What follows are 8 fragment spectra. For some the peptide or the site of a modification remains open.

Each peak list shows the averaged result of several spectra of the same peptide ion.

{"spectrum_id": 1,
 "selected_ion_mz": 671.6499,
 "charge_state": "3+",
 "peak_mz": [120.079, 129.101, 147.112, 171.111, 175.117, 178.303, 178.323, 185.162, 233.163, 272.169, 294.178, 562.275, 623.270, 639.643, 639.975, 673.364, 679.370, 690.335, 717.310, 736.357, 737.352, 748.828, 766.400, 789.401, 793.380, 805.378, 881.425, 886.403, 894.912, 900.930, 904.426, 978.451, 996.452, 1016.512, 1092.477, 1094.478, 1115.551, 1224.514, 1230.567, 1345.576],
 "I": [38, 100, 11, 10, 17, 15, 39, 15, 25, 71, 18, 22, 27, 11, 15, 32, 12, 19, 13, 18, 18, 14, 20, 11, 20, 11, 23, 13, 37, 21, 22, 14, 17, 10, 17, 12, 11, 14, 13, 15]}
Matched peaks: y1 +K = 147.11; y5 = 562.28; y6 +Q = 690.34; y7 +V = 789.40; y8 +D = 904.43; y10 +GM = 1092.48; b5 = 623.27; b6 +L = 736.36; b7 +G = 793.38; b9 +QG = 978.45; b11 +MD = 1224.51; y1-H2O = 129.10; y8-H2O = 886.40; b13-H2O++ = 717.31; imm F = 120.08
Rank 1: RFGMMLGQGMDVQSAQEK [near certain]
Calculated mass: 2011.9278 Da

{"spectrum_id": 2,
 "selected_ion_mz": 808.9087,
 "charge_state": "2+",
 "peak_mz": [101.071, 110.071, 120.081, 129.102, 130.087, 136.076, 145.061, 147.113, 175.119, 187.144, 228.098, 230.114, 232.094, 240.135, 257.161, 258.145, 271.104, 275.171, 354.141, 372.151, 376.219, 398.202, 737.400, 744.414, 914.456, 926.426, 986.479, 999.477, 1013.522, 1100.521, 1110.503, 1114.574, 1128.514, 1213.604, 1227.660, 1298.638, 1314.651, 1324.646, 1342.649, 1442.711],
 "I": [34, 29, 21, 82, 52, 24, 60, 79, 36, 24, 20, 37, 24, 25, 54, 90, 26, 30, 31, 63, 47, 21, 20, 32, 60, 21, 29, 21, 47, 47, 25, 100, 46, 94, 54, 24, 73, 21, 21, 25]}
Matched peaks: y3 +TQK-[Cation:Na] = 398.20; y8 = 914.46; y9 +V = 1013.52; y10 +T = 1114.57; y11 +L = 1227.66; b2 +SG = 145.06; b3 +S = 232.09; b4-H2O = 271.10; b5-H2O = 372.15; imm Q = 101.07
Rank 1: SGSGTLTVSNTTLTQK with a sodium ion in place of a proton (+21.982 Da) (unlocalised) [very likely]

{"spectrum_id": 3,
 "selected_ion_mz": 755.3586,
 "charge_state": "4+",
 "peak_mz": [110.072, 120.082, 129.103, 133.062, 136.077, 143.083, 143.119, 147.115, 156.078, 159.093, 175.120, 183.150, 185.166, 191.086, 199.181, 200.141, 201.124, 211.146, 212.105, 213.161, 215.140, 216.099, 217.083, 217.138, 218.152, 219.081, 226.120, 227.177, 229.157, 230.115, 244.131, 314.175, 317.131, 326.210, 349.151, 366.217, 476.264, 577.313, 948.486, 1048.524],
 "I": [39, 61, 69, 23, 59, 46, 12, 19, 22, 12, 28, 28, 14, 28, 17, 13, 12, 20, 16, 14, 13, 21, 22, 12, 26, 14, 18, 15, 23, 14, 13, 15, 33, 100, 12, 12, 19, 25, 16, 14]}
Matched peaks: y1 +K = 147.12; y2 +A = 218.15; y16++ = 948.49; b2 +SM = 219.08; y1-H2O = 129.10; y2-H2O = 200.14; y2-NH3 = 201.12; a2 = 191.09; GYAG internal = 349.15; imm H = 110.07; imm F = 120.08; imm Y = 136.08
Rank 1: SMNTGYAGVQNPLFFKEN[Deamidated]THMLFGDAK [toss-up]; else SMNTGYAGVQN[Deamidated]PLFFKENTHMLFGDAK [long shot]; else SMN[Deamidated]TGYAGVQNPLFFKENTHMLFGDAK [long shot]
The doubt is over which residue is modified.

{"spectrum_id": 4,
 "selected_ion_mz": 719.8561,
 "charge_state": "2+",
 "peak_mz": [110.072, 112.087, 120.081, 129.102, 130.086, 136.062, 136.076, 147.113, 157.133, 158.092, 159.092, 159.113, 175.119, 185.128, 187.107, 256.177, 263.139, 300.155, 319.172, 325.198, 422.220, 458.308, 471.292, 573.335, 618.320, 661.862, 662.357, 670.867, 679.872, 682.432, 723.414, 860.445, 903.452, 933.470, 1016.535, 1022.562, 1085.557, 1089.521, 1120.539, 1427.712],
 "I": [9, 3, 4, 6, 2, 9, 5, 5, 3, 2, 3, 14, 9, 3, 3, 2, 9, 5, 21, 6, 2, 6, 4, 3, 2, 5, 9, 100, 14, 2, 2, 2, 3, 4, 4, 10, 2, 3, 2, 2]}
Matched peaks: y1 +R = 175.12; y3 +GS = 319.17; y6 +IAD = 618.32; y8 +IE = 860.45; y10 +GV = 1016.54; b2 +RV = 256.18; b10 = 1120.54; y1-NH3 = 158.09; y11-H3PO4 = 1085.56; b3-H3PO4 = 325.20; b7-H3PO4 = 723.41; b10-H3PO4 = 1022.56; precursor-H3PO4++ = 670.87; IA-CO internal = 157.13; IA internal = 185.13; IAD internal = 300.16; imm R-NH3 = 112.09
Rank 1: RVS[Phospho]GVIEIADGSR [near certain]
Calculated mass: 1437.6977 Da

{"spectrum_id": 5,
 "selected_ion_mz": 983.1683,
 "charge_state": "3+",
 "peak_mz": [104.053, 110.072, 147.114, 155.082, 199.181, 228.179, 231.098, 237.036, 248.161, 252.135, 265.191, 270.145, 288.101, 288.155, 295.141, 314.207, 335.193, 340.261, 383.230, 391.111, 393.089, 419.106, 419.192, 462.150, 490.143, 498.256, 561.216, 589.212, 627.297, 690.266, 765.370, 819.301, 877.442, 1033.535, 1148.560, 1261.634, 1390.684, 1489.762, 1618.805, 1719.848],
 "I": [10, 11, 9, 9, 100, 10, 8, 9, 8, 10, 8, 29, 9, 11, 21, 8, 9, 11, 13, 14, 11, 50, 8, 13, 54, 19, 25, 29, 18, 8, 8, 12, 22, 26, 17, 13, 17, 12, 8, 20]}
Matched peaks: y1 +K = 147.11; y2 +T = 248.16; y3 +S = 335.19; y4 +Y = 498.26; y5 +E = 627.30; y7 +LH = 877.44; y9 +GV = 1033.54; y10 +D = 1148.56; y11 +I = 1261.63; y12 +E = 1390.68; y13 +V = 1489.76; y14 +E = 1618.81; y15 +T = 1719.85; LSS-H2O internal = 270.15; LSS internal = 288.16; LLS internal = 314.21; ILL internal = 340.26; LSSM internal = 419.19; imm M = 104.05; imm H = 110.07
Rank 1: RILLSSMPGCAVTEVEIDGVLHEYSTK [near certain]
Calculated mass: 2946.4831 Da

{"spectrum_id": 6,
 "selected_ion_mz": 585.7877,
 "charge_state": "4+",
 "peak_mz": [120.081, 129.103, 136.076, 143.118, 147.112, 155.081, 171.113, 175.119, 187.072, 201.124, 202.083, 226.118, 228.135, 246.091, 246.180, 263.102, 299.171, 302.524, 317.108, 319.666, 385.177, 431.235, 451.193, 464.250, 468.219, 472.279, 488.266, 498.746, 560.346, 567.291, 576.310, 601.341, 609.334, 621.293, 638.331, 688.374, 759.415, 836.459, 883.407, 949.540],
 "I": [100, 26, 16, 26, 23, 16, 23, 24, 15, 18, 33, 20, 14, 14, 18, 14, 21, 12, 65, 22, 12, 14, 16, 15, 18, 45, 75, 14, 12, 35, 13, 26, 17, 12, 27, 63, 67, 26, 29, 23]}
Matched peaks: y1 +K = 147.11; y2 +V = 246.18; y4 +PE = 472.28; y5 +H = 609.33; y7 +VQ = 836.46; y8 +L = 949.54; b2 +SN = 202.08; b3 +D = 317.11; y1-H2O = 129.10; PGA internal = 226.12; SMLV internal = 431.24; imm F = 120.08
Rank 1: SNDIPGAFDAANSMLVQHPEVK [very likely]
Calculated mass: 2339.1216 Da

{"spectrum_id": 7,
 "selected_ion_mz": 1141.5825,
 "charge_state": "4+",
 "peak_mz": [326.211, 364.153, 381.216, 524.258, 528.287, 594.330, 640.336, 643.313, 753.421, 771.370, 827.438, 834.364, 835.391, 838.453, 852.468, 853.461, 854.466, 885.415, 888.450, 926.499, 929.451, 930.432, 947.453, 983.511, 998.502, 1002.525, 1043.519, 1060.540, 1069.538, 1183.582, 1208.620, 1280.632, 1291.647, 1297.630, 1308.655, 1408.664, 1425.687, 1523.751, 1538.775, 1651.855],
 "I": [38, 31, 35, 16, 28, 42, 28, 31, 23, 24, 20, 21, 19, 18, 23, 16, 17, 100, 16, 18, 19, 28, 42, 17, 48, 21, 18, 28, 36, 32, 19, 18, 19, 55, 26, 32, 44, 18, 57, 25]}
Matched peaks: y3 +FSK = 381.22; y4 +F = 528.29; y5 +D = 643.31; y6 +Q = 771.37; y7 +N = 885.42; y8 +I = 998.50; y9 +A = 1069.54; y10 +N = 1183.58; y11 +N = 1297.63; y12 +Q = 1425.69; y13 +I = 1538.78; y14 +I = 1651.86; b3 +SFE = 364.15; b8 = 834.36; b9 +I = 947.45; b10 +I = 1060.54; b12 +FT = 1308.66; y12-NH3 = 1408.66; b9-H2O = 929.45; b9-NH3 = 930.43; b10-NH3 = 1043.52; PQSDLV internal = 640.34
Rank 1: SFELADNGIIFTPQSDLVILNYIANYIIQNNAINQDFFSK [very likely]
Calculated mass: 4562.3009 Da

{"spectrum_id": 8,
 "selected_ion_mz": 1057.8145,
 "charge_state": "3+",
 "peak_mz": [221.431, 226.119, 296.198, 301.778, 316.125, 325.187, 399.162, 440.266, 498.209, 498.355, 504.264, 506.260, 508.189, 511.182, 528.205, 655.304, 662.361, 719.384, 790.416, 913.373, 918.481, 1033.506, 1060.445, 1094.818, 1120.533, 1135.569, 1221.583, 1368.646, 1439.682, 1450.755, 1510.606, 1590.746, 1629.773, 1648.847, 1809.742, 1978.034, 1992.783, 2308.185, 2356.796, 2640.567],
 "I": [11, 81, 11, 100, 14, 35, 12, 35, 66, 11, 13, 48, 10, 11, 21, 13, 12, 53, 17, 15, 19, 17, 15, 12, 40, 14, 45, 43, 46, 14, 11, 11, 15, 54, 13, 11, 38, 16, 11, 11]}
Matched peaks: y4 = 506.26; y5 +R = 662.36; y6 +G = 719.38; y7 +A = 790.42; y8 +Q = 918.48; y9 +D = 1033.51; y10 +S = 1120.53; y11 +T = 1221.58; y12 +F = 1368.65; y13 +A = 1439.68; b3 +SNN = 316.13; b4-H2O = 399.16; b5-H2O = 528.21; b8-NH3 = 913.37; b9-NH3 = 1060.45; PQV internal = 325.19
Rank 1: SNNTEPTWFPDSQN[Deamidated]LAFTSDQAGRPQVY [very likely]
Calculated mass: 3170.4217 Da

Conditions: This one is from Escherichia coli. MS2 fragmentation method: HCD.